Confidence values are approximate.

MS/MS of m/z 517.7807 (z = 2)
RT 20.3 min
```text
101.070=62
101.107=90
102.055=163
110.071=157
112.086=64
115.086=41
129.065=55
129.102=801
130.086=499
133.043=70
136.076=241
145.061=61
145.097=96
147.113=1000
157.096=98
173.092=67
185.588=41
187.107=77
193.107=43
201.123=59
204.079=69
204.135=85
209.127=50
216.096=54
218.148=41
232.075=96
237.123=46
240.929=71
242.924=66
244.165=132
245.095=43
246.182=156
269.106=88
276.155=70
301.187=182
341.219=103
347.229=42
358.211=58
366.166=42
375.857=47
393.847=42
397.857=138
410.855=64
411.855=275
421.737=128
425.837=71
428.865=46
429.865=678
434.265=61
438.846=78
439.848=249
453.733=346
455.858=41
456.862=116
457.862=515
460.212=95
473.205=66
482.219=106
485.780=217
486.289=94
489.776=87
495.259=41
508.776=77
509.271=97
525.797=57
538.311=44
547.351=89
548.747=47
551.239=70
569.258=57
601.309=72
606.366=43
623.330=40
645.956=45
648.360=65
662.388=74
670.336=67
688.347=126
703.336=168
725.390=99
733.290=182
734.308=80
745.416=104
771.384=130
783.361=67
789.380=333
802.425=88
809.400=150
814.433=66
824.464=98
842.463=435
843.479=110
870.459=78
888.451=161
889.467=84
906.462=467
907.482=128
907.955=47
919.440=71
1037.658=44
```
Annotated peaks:
147.113  y1
246.182  y2
347.229  y3
434.265  y4
547.351  y5
809.400  y7
906.462  y8
453.733  y8^2
601.309  b5
688.347  b6
789.380  b7
888.451  b8
129.102  y1-18
130.086  y1-17
842.463  y8-64
421.737  y8-64^2
209.127  b2-17
771.384  b7-18
101.107  a1
485.780  parent-64^2
508.776  parent-18^2
509.271  parent-17^2
473.205  internal PM[Oxidation]DL
Possible peptides:
* KPM[Oxidation]DLSTVK, 0.99
Formula: C44H79N11O15S | Theoretical neutral mass: 1033.5478 Da | Precursor mass error: -0.9 ppm | Matched intensity: 43% | Backbone bonds with an ion: 7 of 8 | Taxon: Homo sapiens | Precursor neutral mass: 1033.547 Da

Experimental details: Organism of origin: Homo sapiens. Protease: trypsin. Fragmentation: HCD.